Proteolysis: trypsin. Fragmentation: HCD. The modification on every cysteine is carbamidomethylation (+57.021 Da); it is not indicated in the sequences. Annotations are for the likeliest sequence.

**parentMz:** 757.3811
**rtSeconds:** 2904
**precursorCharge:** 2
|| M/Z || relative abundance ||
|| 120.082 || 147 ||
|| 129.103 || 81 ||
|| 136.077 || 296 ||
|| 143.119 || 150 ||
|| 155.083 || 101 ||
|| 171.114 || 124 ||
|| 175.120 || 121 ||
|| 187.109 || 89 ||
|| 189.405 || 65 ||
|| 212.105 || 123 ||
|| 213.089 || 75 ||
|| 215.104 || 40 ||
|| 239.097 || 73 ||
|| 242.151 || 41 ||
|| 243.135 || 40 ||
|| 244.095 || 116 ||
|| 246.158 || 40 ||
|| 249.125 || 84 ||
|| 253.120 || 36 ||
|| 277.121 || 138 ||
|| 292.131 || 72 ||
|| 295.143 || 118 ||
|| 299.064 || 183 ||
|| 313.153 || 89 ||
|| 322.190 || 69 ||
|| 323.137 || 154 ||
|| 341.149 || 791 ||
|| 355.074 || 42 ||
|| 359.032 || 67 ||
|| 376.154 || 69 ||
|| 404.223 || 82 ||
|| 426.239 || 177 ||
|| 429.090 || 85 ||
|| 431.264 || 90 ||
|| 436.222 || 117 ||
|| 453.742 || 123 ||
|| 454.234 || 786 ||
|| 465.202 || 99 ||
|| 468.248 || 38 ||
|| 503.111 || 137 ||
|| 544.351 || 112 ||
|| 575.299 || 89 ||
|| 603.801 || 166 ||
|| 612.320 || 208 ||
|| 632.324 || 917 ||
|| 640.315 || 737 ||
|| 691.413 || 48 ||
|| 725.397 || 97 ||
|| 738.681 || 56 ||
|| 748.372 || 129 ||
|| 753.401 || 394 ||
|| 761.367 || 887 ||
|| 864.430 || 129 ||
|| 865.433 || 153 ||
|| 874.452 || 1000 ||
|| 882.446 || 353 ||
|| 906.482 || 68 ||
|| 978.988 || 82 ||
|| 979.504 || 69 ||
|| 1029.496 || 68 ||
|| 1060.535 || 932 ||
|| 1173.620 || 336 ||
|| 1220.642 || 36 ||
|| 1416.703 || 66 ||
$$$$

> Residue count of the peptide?
It has 14 residues.

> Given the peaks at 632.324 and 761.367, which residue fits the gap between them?
A gap of 129.043 fits glutamate (E), residue mass 129.043.

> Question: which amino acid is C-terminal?
Arginine, written R.

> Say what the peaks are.
b2	155.08
y1	175.12
b3	212.11
int(EL)	243.14
int(GGE)	244.10
y2	246.16
a4	313.15
b4-H2O	323.14
b4	341.15
a5	426.24
b5-H2O	436.22
b5	454.23
a6	612.32
y6	632.32
b6	640.32
prec-H2O++	748.37
b7	753.40
y7	761.37
b8-H2O	864.43
y8	874.45
b8	882.45
b9	979.50
y9	1060.54
y10	1173.62
y13	1416.70

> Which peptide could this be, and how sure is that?
PGGELWIEPMGTAR
Match probability: 0.99

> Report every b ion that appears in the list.
b2, b3, b4, b5, b6, b7, b8 and b9.

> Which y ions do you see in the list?
y1, y2, y6, y7, y8, y9, y10 and y13.